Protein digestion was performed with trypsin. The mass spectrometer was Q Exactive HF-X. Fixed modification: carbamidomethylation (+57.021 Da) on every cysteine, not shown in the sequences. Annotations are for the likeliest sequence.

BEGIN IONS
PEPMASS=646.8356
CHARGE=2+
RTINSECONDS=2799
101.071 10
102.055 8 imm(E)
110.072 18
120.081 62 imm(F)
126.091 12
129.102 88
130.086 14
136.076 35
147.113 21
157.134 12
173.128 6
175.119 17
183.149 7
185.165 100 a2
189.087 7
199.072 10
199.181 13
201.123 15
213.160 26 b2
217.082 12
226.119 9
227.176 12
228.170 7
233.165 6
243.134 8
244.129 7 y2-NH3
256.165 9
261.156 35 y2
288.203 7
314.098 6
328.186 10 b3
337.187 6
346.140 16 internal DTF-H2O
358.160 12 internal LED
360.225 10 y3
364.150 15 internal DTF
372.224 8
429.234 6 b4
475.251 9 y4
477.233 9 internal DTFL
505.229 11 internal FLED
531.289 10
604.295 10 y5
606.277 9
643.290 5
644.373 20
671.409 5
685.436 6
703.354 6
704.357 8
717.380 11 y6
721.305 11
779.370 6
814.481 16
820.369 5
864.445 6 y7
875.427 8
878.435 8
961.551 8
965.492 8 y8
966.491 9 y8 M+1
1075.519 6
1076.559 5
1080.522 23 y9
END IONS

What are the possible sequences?
LVDTFLEDVKN (confidence 90%)